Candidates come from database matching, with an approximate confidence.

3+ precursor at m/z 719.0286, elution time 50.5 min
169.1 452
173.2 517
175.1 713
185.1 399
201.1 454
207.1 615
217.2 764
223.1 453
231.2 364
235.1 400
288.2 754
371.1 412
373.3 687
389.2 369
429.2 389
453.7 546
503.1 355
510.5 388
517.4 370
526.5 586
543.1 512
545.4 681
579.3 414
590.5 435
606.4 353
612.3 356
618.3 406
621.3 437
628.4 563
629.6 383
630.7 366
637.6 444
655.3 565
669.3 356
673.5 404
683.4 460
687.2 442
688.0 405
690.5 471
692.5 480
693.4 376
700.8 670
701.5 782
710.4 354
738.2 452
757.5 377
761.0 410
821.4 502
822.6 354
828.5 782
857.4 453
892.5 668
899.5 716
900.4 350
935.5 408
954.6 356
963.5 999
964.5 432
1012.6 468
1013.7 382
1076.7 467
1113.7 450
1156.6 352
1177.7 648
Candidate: FSATEVTNKTLAAEM(ox)QELR (high, 99%)
Bonds covered: 12 of 18 | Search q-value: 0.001 | Protein: Cell cycle and apoptosis regulator protein 2 (Ccar2, Q8VDP4) | Location: 846-864
Assignments:
169.1 452 ?
173.2 517 ?
175.1 713 y1
185.1 399 ?
201.1 454 ?
207.1 615 a2
217.2 764 ?
223.1 453 ?
231.2 364 ?
235.1 400 b2
288.2 754 y2
371.1 412 ?
373.3 687 ?
389.2 369 ?
429.2 389 ?
453.7 546 ?
503.1 355 ?
510.5 388 ?
517.4 370 ?
526.5 586 ?
543.1 512 ?
545.4 681 y4
579.3 414 ?
590.5 435 ?
606.4 353 ?
612.3 356 ?
618.3 406 ?
621.3 437 ?
628.4 563 ?
629.6 383 ?
630.7 366 ?
637.6 444 ?
655.3 565 ?
669.3 356 ?
673.5 404 ?
683.4 460 ?
687.2 442 ?
688.0 405 ?
690.5 471 ?
692.5 480 y5
693.4 376 ?
700.8 670 ?
701.5 782 ?
710.4 354 y12^2
738.2 452 ?
757.5 377 ?
761.0 410 y13^2
821.4 502 y6
822.6 354 ?
828.5 782 ?
857.4 453 ?
892.5 668 y7
899.5 716 ?
900.4 350 ?
935.5 408 ?
954.6 356 ?
963.5 999 y8
964.5 432 y8 13C
1012.6 468 ?
1013.7 382 ?
1076.7 467 y9
1113.7 450 ?
1156.6 352 ?
1177.7 648 y10

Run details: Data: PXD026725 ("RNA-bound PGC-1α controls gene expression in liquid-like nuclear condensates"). The sample under study is from Mus musculus. Proteins were digested with trypsin. The fragment scans are low resolution (about ±0.5 m/z).